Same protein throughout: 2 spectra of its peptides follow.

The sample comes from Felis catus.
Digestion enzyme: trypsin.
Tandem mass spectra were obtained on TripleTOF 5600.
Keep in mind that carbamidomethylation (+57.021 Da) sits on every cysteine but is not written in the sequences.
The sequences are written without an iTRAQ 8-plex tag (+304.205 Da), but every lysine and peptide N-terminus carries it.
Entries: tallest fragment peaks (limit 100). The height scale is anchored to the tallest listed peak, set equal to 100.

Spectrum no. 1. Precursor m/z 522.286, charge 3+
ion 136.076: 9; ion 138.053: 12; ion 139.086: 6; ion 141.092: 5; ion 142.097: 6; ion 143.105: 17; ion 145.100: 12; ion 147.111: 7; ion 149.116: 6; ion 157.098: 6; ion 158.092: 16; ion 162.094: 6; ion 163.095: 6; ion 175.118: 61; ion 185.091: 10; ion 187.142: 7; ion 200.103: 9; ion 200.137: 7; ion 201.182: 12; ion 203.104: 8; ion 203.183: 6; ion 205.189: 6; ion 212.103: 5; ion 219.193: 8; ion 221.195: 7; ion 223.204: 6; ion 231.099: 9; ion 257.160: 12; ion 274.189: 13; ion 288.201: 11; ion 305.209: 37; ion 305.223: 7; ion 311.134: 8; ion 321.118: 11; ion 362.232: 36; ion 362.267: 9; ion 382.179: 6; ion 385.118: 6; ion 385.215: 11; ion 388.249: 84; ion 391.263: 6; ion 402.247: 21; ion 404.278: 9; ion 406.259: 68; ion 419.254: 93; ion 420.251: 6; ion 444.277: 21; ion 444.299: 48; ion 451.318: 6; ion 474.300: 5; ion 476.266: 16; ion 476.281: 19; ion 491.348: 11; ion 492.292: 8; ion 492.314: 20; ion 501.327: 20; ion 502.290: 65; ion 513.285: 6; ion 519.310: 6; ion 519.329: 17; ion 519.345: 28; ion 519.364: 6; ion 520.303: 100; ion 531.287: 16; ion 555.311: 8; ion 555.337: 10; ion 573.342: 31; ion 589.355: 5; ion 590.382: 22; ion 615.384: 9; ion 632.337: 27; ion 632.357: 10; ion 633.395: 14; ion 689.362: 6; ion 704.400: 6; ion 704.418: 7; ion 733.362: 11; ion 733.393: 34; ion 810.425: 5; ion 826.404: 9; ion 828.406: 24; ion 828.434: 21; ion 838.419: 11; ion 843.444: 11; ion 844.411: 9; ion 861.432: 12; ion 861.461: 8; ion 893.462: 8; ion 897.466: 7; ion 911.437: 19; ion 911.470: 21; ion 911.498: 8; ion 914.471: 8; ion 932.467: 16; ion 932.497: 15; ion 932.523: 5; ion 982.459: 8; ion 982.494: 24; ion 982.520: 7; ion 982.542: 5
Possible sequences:
1. NTLAQTTENLR: strong, 90%
Peak annotations:
  158.092 y1-NH3
  175.118 y1
  288.201 y2
  305.209 cleaved tag
  385.215 y3-NH3
  391.263 a1
  402.247 y3
  419.254 b1
  492.314 a2
  502.290 b2-H2O
  513.285 y4-H2O
  520.303 b2
  531.287 y4
  615.384 b3-H2O
  632.337 y5
  633.395 b3
  704.418 b4
  733.393 y6
  843.444 y7-H2O
  844.411 y7-NH3
  861.432 y7
  914.471 y8-H2O
  932.467 y8

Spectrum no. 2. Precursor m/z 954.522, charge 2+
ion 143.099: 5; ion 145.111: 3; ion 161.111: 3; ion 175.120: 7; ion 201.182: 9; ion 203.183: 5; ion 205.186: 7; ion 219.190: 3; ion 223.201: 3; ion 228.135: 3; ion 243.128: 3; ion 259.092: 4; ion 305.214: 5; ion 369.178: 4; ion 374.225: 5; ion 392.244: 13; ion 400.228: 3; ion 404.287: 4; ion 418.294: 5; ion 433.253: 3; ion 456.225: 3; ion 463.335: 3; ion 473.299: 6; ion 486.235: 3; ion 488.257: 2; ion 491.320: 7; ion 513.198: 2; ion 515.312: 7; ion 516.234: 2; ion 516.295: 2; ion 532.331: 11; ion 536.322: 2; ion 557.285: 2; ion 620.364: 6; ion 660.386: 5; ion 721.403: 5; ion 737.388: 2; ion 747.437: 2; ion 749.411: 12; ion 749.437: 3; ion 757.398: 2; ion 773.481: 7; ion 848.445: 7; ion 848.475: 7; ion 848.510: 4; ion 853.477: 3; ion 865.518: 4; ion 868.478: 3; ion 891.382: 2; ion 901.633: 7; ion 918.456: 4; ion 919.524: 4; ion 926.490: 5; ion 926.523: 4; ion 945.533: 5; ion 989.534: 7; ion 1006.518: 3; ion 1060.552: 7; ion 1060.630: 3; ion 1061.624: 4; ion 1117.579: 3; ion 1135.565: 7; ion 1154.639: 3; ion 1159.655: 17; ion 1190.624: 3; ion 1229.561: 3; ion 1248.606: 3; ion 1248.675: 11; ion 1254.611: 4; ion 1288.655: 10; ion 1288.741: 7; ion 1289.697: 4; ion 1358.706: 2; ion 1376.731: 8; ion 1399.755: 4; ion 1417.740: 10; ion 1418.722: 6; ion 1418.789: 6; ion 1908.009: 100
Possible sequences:
1. SVEEVASEIQPFLR: very strong, 99%
Peak annotations:
  175.120 y1
  305.214 cleaved tag
  392.244 b1
  473.299 b2-H2O
  491.320 b2
  515.312 y4-NH3
  532.331 y4
  620.364 b3
  660.386 y5
  749.411 b4
  773.481 y6
  848.475 b5
  919.524 b6
  945.533 precursor-H2O++
  989.534 y8
  1006.518 b7
  1117.579 b8-H2O
  1135.565 b8
  1159.655 y10
  1248.675 b9
  1358.706 b10-H2O
  1376.731 b10
  1399.755 y12-H2O
  1417.740 y12

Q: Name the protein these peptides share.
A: SH3 domain-containing protein (DSP, A0ABI7XPD1).